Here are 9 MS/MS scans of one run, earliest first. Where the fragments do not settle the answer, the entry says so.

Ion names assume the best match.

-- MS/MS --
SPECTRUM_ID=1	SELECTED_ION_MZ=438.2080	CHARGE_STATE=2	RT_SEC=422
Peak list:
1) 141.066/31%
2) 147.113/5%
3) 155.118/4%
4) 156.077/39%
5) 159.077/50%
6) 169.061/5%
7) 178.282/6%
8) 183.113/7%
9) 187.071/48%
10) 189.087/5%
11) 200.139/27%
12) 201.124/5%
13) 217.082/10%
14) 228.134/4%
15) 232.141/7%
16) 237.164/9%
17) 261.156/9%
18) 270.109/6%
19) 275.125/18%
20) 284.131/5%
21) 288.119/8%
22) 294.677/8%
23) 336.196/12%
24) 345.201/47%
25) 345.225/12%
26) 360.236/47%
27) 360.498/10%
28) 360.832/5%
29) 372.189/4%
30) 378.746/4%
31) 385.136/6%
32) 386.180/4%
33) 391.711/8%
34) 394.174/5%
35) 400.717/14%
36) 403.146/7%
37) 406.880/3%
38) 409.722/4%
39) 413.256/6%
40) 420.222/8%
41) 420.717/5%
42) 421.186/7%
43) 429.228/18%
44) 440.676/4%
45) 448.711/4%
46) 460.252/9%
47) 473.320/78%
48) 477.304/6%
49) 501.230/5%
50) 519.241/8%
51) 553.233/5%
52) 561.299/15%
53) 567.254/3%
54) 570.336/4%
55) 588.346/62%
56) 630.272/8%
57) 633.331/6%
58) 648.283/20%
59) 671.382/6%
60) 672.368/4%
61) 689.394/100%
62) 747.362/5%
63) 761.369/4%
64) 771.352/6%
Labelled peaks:
* 147.113 = y1
* 261.156 = y2
* 519.241 = y4
* 648.283 = y5
* 761.369 = y6
* 228.134 = b2
* 372.189 = y3-18
* 501.230 = y4-18
* 630.272 = y5-18
* 200.139 = a2
Likeliest peptide: NLEEENK, strong, 85%
PTMs: none; Mass error: -2.0 ppm; Cleavages seen: 5 of 6; Residues the ladder does not order: none
Probable co-eluting peptide: GETDIGRK, charge 2, m/z 438.23; its peaks: b2 187.071, b3 288.119, y3 360.236, b4 403.146, y4 473.320, y5 588.346, y6 689.394

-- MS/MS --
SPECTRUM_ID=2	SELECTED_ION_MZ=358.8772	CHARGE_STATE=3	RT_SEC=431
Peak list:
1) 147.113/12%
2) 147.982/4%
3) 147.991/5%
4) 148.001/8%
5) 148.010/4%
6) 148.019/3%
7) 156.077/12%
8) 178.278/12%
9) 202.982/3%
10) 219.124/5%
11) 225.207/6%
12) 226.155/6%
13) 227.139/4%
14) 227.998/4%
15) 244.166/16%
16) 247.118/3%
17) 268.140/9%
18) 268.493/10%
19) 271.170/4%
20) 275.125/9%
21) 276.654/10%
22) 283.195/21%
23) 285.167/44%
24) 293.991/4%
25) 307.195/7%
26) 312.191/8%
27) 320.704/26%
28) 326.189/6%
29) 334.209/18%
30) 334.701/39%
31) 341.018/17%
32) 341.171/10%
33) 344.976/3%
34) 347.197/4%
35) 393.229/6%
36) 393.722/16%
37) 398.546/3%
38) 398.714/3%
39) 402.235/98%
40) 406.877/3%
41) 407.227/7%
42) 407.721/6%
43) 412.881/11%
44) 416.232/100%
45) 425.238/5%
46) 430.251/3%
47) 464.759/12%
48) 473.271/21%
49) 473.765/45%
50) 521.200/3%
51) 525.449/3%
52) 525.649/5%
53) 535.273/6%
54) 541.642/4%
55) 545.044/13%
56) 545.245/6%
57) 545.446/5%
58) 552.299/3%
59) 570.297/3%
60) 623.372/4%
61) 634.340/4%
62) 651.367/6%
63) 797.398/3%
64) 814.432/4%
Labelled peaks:
* 147.113 = y1
* 244.166 = y2
* 407.227 = y3
* 285.167 = b2
* 334.701 = b5^2
* 416.232 = b6^2
* 464.759 = b7^2
* 226.155 = y2-18
* 227.139 = y2-17
* 268.140 = b2-17
* 552.299 = b4-17
* 276.654 = b4-17^2
* 651.367 = b5-17
* 326.189 = b5-17^2
* 814.432 = b6-17
* 407.721 = b6-17^2
Likeliest peptide: QRQRVYPK, moderate, 70%

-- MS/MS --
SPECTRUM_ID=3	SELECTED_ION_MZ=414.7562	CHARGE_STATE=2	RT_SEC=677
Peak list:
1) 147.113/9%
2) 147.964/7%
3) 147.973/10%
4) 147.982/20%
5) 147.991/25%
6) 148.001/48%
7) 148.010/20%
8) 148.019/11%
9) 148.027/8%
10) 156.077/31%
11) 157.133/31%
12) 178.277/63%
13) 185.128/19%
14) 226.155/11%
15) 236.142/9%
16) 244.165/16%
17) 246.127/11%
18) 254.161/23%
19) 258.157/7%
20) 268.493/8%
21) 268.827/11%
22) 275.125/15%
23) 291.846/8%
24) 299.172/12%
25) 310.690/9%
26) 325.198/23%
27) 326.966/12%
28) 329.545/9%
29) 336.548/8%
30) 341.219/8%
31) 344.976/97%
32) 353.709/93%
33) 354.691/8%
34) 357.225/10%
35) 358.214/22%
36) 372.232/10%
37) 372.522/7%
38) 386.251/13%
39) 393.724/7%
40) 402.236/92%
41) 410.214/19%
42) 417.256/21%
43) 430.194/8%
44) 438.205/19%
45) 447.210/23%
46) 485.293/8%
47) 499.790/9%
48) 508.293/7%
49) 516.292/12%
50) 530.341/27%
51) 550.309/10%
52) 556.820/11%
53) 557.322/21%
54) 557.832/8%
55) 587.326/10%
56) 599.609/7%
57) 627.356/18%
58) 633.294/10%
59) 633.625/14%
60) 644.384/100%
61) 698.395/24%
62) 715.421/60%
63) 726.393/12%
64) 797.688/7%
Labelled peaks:
* 147.113 = y1
* 417.256 = y3
* 530.341 = y4
* 644.384 = y5
* 715.421 = y6
* 358.214 = y6^2
* 185.128 = b2
* 299.172 = b3
* 627.356 = y5-17
* 698.395 = y6-17
* 157.133 = a2
Likeliest peptide: LANLNRK, moderate, 70%

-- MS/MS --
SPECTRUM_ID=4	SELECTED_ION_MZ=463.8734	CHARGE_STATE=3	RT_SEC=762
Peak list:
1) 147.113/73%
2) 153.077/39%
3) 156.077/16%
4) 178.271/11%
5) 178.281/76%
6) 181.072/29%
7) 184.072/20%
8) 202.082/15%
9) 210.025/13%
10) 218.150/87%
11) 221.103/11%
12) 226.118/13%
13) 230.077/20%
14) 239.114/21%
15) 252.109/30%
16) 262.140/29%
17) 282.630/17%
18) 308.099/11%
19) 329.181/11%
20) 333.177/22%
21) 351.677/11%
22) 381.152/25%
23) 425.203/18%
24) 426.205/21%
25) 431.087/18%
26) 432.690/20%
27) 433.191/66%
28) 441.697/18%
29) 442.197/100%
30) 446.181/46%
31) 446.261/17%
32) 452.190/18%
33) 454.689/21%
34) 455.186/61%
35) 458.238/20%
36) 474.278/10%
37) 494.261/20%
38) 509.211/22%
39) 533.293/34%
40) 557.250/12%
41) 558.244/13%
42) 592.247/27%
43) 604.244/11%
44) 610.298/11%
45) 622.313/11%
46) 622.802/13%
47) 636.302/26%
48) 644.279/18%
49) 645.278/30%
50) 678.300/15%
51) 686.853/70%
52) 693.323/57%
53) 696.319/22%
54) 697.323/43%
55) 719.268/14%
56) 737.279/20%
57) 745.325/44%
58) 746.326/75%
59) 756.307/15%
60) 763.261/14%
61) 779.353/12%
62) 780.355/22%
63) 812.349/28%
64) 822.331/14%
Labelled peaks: no ion series assigned
Likeliest peptide: no reliable match

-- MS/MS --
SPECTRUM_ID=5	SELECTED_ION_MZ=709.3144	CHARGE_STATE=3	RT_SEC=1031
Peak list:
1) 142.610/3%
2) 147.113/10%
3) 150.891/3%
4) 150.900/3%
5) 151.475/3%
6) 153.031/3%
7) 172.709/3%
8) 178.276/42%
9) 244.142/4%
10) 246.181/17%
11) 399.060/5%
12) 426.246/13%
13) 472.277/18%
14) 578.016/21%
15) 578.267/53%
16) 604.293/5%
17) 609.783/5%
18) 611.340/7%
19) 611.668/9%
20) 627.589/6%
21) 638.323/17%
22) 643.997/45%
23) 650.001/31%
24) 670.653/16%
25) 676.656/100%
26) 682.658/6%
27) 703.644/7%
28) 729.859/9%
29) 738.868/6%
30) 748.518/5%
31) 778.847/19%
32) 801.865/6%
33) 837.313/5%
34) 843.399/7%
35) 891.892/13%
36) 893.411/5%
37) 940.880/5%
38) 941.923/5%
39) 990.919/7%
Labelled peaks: no ion series assigned
Likeliest peptide: unknown

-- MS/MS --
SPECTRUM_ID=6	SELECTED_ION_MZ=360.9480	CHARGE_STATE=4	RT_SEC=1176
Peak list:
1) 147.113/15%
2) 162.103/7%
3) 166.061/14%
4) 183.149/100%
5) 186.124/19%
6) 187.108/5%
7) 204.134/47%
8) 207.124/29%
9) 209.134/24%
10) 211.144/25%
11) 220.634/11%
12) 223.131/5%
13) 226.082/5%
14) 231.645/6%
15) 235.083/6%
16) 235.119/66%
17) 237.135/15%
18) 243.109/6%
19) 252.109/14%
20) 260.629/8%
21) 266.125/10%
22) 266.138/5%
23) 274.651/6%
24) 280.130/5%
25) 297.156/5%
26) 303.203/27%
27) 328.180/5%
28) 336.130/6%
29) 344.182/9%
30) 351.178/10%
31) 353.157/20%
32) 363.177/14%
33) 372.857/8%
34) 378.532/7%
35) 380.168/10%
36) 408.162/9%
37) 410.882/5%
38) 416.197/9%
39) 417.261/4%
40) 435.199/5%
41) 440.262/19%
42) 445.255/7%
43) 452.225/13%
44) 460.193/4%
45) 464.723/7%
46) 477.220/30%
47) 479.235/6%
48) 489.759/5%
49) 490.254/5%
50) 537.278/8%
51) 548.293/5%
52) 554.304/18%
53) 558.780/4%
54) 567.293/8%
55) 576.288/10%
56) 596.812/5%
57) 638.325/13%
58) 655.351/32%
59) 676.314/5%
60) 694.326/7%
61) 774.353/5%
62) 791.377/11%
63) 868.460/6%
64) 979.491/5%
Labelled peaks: no ion series assigned
Likeliest peptide: not identified

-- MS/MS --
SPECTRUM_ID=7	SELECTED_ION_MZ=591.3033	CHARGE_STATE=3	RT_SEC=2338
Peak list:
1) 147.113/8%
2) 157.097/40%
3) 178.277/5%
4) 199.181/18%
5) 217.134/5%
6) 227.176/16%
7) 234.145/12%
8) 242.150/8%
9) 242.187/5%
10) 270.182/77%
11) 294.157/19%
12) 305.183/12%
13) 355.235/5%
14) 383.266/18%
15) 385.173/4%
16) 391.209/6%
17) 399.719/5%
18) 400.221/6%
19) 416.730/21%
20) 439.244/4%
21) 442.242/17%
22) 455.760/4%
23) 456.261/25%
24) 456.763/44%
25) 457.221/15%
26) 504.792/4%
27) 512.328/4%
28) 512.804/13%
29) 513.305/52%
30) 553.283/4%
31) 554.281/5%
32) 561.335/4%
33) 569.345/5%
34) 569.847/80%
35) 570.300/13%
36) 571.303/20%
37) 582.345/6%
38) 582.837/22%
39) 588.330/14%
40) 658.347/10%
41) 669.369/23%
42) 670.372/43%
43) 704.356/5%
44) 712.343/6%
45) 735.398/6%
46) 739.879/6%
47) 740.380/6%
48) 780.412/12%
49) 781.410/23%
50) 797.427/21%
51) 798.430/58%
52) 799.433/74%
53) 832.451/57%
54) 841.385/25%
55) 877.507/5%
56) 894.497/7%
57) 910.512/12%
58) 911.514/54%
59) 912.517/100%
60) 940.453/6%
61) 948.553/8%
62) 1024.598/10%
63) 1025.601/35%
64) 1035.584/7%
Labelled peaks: no ion series assigned
Likeliest peptide: no reliable match

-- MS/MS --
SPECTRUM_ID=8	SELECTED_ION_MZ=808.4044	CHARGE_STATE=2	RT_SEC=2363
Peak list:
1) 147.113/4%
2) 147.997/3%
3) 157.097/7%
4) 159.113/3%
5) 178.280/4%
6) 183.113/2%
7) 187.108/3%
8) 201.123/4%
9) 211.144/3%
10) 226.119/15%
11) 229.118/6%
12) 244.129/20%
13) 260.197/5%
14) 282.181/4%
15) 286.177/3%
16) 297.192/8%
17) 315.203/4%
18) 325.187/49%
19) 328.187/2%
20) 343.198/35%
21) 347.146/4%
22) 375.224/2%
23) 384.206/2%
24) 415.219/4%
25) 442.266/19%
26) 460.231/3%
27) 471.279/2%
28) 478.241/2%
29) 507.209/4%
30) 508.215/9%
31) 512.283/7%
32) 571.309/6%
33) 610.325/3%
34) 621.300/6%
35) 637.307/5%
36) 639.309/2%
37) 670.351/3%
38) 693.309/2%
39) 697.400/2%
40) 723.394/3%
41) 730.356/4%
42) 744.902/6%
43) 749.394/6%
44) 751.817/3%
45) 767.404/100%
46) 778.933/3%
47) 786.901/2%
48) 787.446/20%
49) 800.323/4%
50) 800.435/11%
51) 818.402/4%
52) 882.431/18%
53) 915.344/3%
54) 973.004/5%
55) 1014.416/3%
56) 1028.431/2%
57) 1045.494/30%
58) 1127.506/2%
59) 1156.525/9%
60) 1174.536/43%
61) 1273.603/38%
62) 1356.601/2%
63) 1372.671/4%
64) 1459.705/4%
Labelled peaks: no ion series assigned
Likeliest peptide: unassigned

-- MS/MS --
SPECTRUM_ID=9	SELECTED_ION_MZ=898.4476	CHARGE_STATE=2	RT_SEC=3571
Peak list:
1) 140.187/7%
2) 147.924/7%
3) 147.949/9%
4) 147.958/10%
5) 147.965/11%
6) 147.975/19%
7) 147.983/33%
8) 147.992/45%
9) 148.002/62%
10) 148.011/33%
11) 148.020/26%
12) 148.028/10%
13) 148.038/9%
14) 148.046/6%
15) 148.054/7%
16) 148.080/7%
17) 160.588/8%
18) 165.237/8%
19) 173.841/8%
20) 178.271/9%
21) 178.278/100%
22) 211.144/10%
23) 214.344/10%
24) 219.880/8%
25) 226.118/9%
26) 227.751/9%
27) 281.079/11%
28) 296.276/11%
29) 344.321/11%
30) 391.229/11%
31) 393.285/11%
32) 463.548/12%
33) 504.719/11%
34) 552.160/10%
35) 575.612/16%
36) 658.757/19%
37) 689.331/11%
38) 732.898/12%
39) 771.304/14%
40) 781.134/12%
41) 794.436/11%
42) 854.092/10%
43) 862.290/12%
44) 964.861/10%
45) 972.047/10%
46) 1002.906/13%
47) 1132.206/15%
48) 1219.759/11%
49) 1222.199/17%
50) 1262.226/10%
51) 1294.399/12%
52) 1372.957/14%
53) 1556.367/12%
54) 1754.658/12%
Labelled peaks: no ion series assigned
Likeliest peptide: none found

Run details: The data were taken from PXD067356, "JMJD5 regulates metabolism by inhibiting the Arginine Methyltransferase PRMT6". Organisms in this study: Homo sapiens and Mus musculus. The study asks how the dioxygenase JMJD5 acts on its targets and identifies arginine hydroxylation of ISY1, which then inhibits PRMT6. These runs analyse ISY1 in the presence of wild-type or catalytically dead JMJD5, in triplicate, presumably to detect the JMJD5-dependent hydroxylation. Sample conditions: genotype: JMJD5 catalytically dead mutant. Digested with trypsin. Instrument used: Orbitrap Fusion Lumos. Fragmentation used: HCD.